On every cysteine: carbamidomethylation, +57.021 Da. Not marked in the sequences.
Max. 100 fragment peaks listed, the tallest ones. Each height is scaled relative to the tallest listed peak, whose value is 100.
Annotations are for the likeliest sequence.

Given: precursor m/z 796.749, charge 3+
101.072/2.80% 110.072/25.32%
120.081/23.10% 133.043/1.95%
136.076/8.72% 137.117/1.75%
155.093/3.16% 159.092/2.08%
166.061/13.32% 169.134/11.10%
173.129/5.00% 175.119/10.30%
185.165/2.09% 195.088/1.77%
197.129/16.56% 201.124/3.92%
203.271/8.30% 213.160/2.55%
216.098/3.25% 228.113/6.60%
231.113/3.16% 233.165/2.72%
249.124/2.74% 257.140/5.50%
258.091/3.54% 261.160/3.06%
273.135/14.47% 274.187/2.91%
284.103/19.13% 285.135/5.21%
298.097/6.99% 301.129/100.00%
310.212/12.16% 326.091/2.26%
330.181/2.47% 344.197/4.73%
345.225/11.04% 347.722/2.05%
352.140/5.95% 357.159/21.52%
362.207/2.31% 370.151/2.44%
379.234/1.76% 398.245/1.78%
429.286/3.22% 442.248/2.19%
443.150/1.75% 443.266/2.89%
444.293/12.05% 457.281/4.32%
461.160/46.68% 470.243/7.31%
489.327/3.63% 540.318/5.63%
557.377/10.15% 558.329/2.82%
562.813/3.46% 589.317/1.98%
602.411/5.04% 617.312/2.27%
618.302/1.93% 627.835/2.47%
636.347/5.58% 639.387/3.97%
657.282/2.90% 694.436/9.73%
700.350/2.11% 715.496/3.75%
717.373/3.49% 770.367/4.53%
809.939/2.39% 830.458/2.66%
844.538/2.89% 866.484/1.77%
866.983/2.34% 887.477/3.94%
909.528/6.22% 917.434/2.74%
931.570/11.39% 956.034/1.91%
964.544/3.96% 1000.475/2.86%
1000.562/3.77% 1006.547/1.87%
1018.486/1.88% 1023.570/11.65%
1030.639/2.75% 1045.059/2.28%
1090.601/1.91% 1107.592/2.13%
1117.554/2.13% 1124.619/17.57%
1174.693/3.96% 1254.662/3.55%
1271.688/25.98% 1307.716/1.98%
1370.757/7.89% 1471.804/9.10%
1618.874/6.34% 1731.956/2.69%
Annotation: 175.12 y(1); 274.19 y(2); 345.23 y(3); 444.29 y(4); 557.38 y(5); 694.44 y(6); 347.72 y(6)++; 398.25 y(7)++; 909.53 y(8); 1023.57 y(9); 1124.62 y(10); 562.81 y(10)++; 1271.69 y(11); 636.35 y(11)++; 1370.76 y(12); 1471.80 y(13); 1618.87 y(14); 809.94 y(14)++; 1731.96 y(15); 866.48 y(15)++; 964.54 y(17)++; 301.13 b(2); 461.16 b(3); 657.28 b(5); 770.37 b(6); 917.43 b(7); 1018.49 b(8); 1117.55 b(9); 1006.55 y(9)-NH3; 1107.59 y(10)-NH3; 1254.66 y(11)-NH3; 627.84 y(11)-NH3++; 956.03 y(17)-NH3++; 443.15 b(3)-H2O; 1000.48 b(8)-H2O; 273.14 a(2); 169.13 int(PV-CO); 173.13 int(TV-CO); 185.17 int(VL-CO); 197.13 int(PV); 201.12 int(TV); 213.16 int(VL); 216.10 int(TN); 231.11 int(FT-H2O); 233.17 int(LF-CO); 249.12 int(FT); 258.09 int(CP); 261.16 int(LF); 298.10 int(HC); 310.21 int(PVL); 344.20 int(LFT-H2O); 357.16 int(CPV); 362.21 int(LFT); 457.28 int(PVLF); 470.24 int(CPVL); 558.33 int(PVLFT); 110.07 Imm-H; 120.08 Imm-F; 133.04 Imm-C(cam); 136.08 Imm-Y; 866.98 y(15)++ isotope
Plausible peptides:
1) YHCPVLFTVFTNNTHIVAVR	0.99
Mods: only the fixed ones
Chemical formula: C110H166N30O28S
Intensity explained: 77%
Measured neutral mass: 2387.225 Da
Order taken from the database: Y1-H2, P4-V5

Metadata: Origin (species): Homo sapiens. Recorded for this sample: strain: HEK293; material: cells; method: SILAC labelling; fraction: 13. The sample was digested using trypsin. Dissociation method: HCD.